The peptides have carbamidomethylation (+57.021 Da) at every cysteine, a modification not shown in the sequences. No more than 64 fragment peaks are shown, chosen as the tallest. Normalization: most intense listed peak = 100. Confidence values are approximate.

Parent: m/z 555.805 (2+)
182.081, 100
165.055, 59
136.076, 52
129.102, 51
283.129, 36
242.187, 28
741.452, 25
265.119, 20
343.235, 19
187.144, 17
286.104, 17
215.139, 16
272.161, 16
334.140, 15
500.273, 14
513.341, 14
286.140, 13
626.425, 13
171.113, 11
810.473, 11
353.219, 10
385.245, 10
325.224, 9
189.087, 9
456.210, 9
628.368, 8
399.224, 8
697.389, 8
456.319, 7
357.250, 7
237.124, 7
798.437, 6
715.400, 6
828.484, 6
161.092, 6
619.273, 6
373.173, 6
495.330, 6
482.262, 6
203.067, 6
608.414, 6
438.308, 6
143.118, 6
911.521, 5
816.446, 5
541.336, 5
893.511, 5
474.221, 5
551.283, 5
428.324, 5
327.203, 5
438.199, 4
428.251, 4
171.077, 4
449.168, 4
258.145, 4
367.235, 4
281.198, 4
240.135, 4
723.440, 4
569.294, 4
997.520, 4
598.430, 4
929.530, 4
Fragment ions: imm(Y) = 136.08, internal IG-CO = 143.12, internal ST-CO = 161.09, internal ST-H2O = 171.08, internal IG = 171.11, y1 = 182.08, internal TI-CO = 187.14, internal ST = 189.09, internal DS = 203.07, internal TI = 215.14, b2 = 242.19, y2-H2O = 265.12, internal TIG = 272.16, y2 = 283.13, internal GLD = 286.14, b3-H2O = 325.22, b3 = 343.24, internal GLDS = 373.17, internal TIGL = 385.25, internal IGLD = 399.22, a4 = 428.32, b4-H2O = 438.31, b4 = 456.32, b5-H2O = 495.33, b5 = 513.34, a6 = 598.43, b6-H2O = 608.41, b6 = 626.43, b7-H2O = 723.44, b7 = 741.45, b8-H2O = 810.47, b8 = 828.48, b9-H2O = 911.52, b9 = 929.53, y9 = 997.52
First choice: LKTIGLDSTY
Confidence: high
Elemental formula: C50H83N11O17; Calculated monoisotopic mass: 1109.5968 Da; Cleavages seen: 9 of 9; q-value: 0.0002; Protein match: Large ribosomal subunit protein uL18 (rpl-5, P49405); Taxon: Caenorhabditis elegans; Neutral mass: 1109.595 Da

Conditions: The sample originates from Caenorhabditis elegans. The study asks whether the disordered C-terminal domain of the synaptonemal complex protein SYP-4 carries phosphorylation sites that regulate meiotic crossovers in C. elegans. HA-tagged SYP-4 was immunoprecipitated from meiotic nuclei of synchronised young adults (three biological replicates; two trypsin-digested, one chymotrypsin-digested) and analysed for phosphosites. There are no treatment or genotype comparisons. Conditions of this sample: strain: syp-4::ha(ie29); gfp::cosa-1(meIs8); genotype: HA-tagged SYP-4, GFP-tagged COSA-1; material: meiotic nuclei from germline; time: young adult (48 hours after L1); medium: peptone-enriched nematode growth medium with E. coli OP50; treatment: bait: anti-HA antibody (SYP-4::HA); extract: anti-HA immunoprecipitation, in-gel digestion. The digesting enzyme was chymotrypsin.